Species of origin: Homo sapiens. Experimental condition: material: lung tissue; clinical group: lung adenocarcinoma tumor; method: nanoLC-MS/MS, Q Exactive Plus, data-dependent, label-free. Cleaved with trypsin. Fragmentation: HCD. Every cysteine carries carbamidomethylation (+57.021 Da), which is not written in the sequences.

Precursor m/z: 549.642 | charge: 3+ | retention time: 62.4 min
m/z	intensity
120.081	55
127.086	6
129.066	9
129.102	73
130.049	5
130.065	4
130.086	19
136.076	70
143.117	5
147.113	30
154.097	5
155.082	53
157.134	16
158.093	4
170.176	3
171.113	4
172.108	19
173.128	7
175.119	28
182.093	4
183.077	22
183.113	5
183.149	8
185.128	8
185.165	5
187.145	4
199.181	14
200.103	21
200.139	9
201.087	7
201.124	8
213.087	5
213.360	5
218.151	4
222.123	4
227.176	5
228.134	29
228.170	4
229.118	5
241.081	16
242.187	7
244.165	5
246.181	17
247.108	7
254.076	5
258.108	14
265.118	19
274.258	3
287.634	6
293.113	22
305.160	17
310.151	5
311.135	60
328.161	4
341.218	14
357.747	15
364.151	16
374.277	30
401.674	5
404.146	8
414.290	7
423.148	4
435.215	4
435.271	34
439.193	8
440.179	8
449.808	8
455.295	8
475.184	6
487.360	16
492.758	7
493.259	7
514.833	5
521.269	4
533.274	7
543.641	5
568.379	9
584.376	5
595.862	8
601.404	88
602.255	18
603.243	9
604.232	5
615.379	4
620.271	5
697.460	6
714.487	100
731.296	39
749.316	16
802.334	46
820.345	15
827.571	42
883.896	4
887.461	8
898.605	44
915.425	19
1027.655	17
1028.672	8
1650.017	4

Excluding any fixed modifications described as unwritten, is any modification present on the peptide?
Negative.

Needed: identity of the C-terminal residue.
Residue: lysine (K).

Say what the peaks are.
y1-H2O 129.102
y1-NH3 130.086
Imm-Y 136.076
y1 147.113
int(AL-CO) 157.134
a2 172.108
b2-H2O 182.093
b2-NH3 183.077
int(AL) 185.128
int(LL-CO) 199.181
b2 200.103
int(LN-CO) 200.139
int(EA) 201.087
int(LL) 227.176
int(LN) 228.134
y2-H2O 228.170
int(IK) 242.187
y2 246.181
int(QE) 258.108
int(EY-CO) 265.118
int(EY) 293.113
b3-H2O 310.151
b3-NH3 311.135
b3 328.161
int(LLN) 341.218
y6^2 357.747
int(YEA) 364.151
y3 374.277
y7^2 414.290
b4-H2O 439.193
b4-NH3 440.179
y8^2 449.808
int(NIKV) 455.295
y4 487.360
prec-H2O^3 543.641
y5-NH3 584.376
y10^2 595.862
y5 601.404
b5-H2O 602.255
b5-NH3 603.243
b5 620.271
y6-NH3 697.460
y6 714.487
b6-H2O 731.296
b6 749.316
b7-H2O 802.334
b7 820.345
y7 827.571
y8 898.605
b8-H2O 915.425
y9 1027.655

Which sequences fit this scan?
QAQEYEALLNIKVK
Conf.: very strong, 99%

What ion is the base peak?
m/z 714.487 is y6: the last 6 residues (LNIKVK), charge 1+.